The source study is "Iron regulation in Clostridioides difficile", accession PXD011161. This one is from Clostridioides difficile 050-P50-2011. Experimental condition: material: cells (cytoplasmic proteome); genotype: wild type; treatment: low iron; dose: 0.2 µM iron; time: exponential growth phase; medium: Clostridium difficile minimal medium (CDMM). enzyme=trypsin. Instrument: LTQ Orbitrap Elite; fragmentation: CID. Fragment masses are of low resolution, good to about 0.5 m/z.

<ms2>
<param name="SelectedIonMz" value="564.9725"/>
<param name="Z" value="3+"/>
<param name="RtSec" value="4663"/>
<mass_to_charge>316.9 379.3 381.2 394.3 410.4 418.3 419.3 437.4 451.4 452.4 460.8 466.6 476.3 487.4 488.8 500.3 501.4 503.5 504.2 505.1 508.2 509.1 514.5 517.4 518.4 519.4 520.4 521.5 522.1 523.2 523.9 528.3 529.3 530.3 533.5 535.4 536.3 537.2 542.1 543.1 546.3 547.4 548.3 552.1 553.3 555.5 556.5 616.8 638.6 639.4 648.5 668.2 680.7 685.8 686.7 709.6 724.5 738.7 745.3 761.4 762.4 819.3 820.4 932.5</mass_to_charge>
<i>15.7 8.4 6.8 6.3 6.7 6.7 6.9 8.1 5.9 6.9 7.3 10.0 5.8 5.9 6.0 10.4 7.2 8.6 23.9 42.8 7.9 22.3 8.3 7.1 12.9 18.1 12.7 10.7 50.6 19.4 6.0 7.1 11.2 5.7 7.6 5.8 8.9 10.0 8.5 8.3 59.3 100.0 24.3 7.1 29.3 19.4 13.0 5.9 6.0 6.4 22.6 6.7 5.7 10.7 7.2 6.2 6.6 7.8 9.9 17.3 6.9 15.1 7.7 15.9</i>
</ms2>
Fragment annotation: y4 (418.3), y5 (519.4), y6 (648.5), y7 (761.4), y7²⁺ (381.2), b7 (819.3), b8 (932.5), b13²⁺ (745.3), b9-H2O²⁺ (514.5), y7 13C (762.4), b7 13C (820.4)
Top candidate: QLDLYADIIETLTGK [fairly high]
Modifications: none | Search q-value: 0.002 | Protein: ATP-dependent helicase/nuclease subunit A (addA, Q18AN9) | Position in protein: 1243-1257 | Taxon: Clostridioides difficile | Neutral mass: 1691.896 Da